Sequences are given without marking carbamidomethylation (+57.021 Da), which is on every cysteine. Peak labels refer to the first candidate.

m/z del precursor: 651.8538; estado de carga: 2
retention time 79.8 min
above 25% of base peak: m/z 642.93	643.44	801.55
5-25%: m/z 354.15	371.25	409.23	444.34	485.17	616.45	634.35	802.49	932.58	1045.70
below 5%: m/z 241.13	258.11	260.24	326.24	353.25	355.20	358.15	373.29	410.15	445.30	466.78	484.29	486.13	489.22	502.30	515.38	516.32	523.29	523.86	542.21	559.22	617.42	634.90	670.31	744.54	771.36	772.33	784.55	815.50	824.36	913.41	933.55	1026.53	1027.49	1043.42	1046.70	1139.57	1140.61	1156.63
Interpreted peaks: 260.24 y2 +LK | 373.29 y3 +L | 444.34 y4 +A | 515.38 y5 +A | 616.45 y6 +T | 744.54 y7 +Q | 801.55 y8 +G | 932.58 y9 +M | 466.78 y9++ | 1045.70 y10 +L | 523.29 y10++ | 258.11 b2 +QE | 371.25 b3 +L | 502.30 b4 +M | 241.13 b2-NH3 | 353.25 b3-H2O | 354.15 b3-NH3 | 484.29 b4-H2O | 485.17 b4-NH3 | 542.21 b5-NH3 | 771.36 b7-NH3 | 913.41 b9-NH3 | 1026.53 b10-NH3 | 1139.57 b11-NH3 | 642.93 precursor-H2O++ | 355.20 b3-NH3 iso1 | 445.30 y4 iso1 | 486.13 b4-NH3 iso1 | 516.32 y5 iso1 | 617.42 y6 iso1 | 772.33 b7-NH3 iso1 | 802.49 y8 iso1 | 933.55 y9 iso1 | 1027.49 b10-NH3 iso1 | 1046.70 y10 iso1 | 1140.61 b11-NH3 iso1
Peptide: QELMGQTAALLK (confident, 99%)
Modified residues: none | Share of listed intensity explained: 75% | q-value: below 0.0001 | From protein: 50S ribosomal protein L10 (AB1Y20_014309, A0AB34IFW6) | Location: 169-180 | Residues whose order the peaks leave open: Q1-E2, L11-K12

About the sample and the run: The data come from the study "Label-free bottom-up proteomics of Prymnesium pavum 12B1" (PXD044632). Material from Prymnesium parvum was analysed. The sample: strain: 12B1; material: lyophilized cell pellet; extract: tryptic peptides (urea/SDS lysate). The digestion used trypsin. Precursors were fragmented using CID; instrument: Orbitrap Fusion. Fragment m/z values are accurate only to about 0.5.